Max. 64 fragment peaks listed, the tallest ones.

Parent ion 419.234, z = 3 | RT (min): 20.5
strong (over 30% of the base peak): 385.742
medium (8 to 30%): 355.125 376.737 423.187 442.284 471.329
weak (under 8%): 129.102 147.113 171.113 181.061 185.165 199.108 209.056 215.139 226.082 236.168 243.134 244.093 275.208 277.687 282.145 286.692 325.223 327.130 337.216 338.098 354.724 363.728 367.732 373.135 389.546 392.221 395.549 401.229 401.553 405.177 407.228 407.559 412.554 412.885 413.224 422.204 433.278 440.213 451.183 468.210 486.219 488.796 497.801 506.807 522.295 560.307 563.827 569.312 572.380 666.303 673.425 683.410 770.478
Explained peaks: y1 147.113, y2 275.208, y4 471.329, y4^2+ 236.168, y5 572.380, y5^2+ 286.692, y6 673.425, y6^2+ 337.216, y7 770.478, y7^2+ 385.742, y8^2+ 442.284, y9^2+ 506.807, y10^2+ 563.827, b2 244.093, b3 373.135, b4 486.219, y1-H2O 129.102, y5-H2O^2+ 277.687, y7-H2O^2+ 376.737, y8-H2O^2+ 433.278, y9-H2O^2+ 497.801, b2-H2O 226.082, b3-H2O 355.125, b4-H2O 468.210, int. PT-CO 171.113, int. PT 199.108, int. EL-CO 215.139, int. EL 243.134, int. PVK 325.223
First choice: ENELPTTPVKK - high, 99%
Modifications: none; Share of listed intensity explained: 73%; Stretches of unproven order: P8-V9

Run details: Sample conditions: run type: standard. For these spectra the fragmentation method was HCD. These are synthetic peptides, not a digest.